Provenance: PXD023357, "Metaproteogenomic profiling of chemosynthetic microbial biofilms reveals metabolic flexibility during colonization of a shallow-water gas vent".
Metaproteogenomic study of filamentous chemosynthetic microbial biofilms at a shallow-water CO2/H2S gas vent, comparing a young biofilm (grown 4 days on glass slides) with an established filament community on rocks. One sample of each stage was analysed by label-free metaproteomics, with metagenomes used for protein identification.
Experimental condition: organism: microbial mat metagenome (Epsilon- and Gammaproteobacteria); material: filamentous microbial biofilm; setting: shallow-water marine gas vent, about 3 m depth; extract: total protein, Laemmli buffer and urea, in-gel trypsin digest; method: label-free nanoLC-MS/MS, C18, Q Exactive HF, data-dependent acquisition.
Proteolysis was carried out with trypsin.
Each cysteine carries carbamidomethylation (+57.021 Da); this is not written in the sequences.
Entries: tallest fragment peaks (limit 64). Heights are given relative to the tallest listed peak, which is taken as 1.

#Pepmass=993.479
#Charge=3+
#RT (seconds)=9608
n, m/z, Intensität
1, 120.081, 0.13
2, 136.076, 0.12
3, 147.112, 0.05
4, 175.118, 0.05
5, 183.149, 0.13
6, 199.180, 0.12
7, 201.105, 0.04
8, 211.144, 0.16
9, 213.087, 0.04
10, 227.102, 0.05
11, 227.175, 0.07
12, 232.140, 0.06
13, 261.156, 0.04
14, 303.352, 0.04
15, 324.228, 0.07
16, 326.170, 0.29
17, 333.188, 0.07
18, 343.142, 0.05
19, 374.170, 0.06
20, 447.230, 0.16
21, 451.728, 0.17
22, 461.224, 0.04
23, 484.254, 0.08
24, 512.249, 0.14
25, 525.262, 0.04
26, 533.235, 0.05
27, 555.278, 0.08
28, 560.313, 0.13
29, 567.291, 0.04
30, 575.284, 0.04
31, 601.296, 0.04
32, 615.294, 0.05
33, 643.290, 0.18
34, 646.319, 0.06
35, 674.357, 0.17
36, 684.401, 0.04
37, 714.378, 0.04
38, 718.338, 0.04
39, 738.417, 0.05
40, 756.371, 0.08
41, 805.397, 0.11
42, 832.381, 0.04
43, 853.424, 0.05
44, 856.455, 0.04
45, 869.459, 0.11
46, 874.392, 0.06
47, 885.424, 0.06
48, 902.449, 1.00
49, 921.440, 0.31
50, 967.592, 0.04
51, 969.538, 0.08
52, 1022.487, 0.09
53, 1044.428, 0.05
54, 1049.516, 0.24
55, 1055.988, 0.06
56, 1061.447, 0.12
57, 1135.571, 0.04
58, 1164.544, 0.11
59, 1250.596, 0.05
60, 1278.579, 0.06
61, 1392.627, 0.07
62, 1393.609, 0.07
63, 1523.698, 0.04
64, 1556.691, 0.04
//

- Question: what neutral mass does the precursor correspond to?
  Using (m/z − 1.00728) × 3, the mass is 2977.415 Da.

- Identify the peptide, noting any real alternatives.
  LLPLDWMPLSEQYNNDFPMNLNTGR (very high)

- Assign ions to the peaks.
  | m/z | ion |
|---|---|
| 902.449 | y(8) |
| 326.170 | internal-PLD |
| 1049.516 | y(9) |
| 643.290 | internal-PLDWM |
| 451.728 | y(8)++ |
| 674.357 | y(6) |
| 447.230 | y(4) |
| 211.144 | internal-LP |
| 512.249 | internal-PLDW |
| 120.081 | imm. F |
| 560.313 | y(5) |
| 183.149 | internal-LP-CO |
| 199.180 | a(2) |
| 136.076 | imm. Y |
| 805.397 | y(7) |
| 1164.544 | y(10) |
| 869.459 | b(7) |
| 555.278 | internal-PLSEQ |
| 227.175 | b(2) |
| 1392.627 | y(12) |
| 333.188 | y(3) |
| 324.228 | b(3) |
| 1278.579 | y(11) |
| 232.140 | y(2) |
| 885.424 | y(8)-NH3 |
| 738.417 | b(6) |
| 175.118 | y(1) |
| 343.142 | internal-PMN |
| 718.338 | internal-PLSEQY |
| 525.262 | y(9)++ |

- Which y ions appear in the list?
  y1, y2, y3, y4, y5, y6, y7, y8, y9, y10, y11 and y12.

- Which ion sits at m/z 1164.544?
  mz=1164.544; ion=y(10); description=the last 10 residues (DFPMNLNTGR), charge 1+

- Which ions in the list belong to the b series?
  b2, b3, b6 and b7.

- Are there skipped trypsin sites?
  No missed sites.